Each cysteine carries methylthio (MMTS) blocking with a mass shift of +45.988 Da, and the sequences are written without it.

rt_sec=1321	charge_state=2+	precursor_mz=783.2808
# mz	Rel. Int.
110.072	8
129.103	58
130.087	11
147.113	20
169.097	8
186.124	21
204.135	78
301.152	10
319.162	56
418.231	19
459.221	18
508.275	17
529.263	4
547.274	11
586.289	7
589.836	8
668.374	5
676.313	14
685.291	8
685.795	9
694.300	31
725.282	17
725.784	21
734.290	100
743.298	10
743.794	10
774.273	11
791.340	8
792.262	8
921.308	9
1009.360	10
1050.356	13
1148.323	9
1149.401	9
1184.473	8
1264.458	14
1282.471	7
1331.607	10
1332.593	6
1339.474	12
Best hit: KGTGDCS[Phospho]DEEVDGK (confident)
Modified residues: phosphorylation on S7
Formula: C56H93N16O30PS2
Monoisotopic mass: 1564.5423 Da
Precursor mass error: +3.1 ppm
Explained intensity: 74%
From protein: Myosin-9 (Myh9, Q8VDD5)
Residues: 1937-1950
Order not shown by the fragments: K1-G2, T3-D5, C6-S7
Peak identities: 129.103 = y1-H2O | 130.087 = y1-NH3 | 147.113 = y1 | 169.097 = b2-NH3 | 186.124 = b2 | 204.135 = y2 | 301.152 = y3-H2O | 319.162 = y3 | 418.231 = y4 | 459.221 = b5 | 529.263 = y5-H2O | 547.274 = y5 | 676.313 = y6 | 734.290 = precursor-H3PO4^2 | 774.273 = precursor-H2O^2 | 791.340 = y7 | 792.262 = b8-H3PO4 | 921.308 = b9-H3PO4 | 1009.360 = y9-H3PO4 | 1050.356 = b10-H3PO4 | 1148.323 = b10 | 1264.458 = b12-H3PO4 | 1282.471 = y12-H3PO4 | 1339.474 = y13-H3PO4

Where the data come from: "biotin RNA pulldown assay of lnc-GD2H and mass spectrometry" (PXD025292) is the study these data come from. Taxonomy: Mus musculus. The protease here was trypsin. These spectra were measured on Q Exactive.